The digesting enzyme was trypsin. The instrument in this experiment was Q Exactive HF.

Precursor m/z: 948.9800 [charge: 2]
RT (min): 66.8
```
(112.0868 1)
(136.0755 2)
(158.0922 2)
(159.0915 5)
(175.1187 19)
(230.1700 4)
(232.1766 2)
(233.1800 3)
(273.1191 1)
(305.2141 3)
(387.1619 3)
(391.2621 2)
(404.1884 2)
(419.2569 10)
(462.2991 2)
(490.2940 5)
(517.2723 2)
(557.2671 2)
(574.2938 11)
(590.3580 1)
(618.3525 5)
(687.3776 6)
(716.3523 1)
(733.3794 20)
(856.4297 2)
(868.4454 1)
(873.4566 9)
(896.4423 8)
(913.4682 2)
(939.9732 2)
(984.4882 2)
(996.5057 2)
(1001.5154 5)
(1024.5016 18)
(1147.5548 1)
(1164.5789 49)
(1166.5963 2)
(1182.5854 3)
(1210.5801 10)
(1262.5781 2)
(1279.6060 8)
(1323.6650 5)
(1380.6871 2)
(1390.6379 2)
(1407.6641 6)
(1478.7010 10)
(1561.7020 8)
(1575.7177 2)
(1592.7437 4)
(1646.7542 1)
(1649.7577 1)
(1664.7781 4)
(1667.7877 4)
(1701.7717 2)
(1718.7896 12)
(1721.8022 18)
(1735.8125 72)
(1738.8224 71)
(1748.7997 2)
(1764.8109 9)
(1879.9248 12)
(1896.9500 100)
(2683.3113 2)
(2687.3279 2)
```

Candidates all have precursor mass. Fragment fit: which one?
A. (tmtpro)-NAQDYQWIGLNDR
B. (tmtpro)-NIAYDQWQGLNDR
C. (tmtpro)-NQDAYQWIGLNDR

Option A.

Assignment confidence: 99%
Peak identities: 112.0868 [imm. R-NH3], 136.0755 [imm. Y], 158.0922 [y1-NH3], 159.0915 [imm. W], 175.1187 [y1], 273.1191 [y2-NH3], 305.2141 [whole tag], 387.1619 [y3-NH3], 391.2621 [a1], 404.1884 [y3], 419.2569 [b1], 462.2991 [a2], 490.2940 [b2], 517.2723 [y4], 557.2671 [y5-NH3], 574.2938 [y5], 590.3580 [a3], 618.3525 [b3], 687.3776 [y6], 716.3523 [b4-NH3], 733.3794 [b4], 856.4297 [y7-NH3], 868.4454 [a5], 873.4566 [y7], 896.4423 [b5], 939.9732 [parent-H2O++], 984.4882 [y8-NH3], 996.5057 [a6], 1001.5154 [y8], 1024.5016 [b6], 1147.5548 [y9-NH3], 1164.5789 [y9], 1182.5854 [a7], 1210.5801 [b7], 1262.5781 [y10-NH3], 1279.6060 [y10], 1323.6650 [b8], 1380.6871 [b9], 1390.6379 [y11-NH3], 1407.6641 [y11], 1478.7010 [y12], 1896.9500 [parent]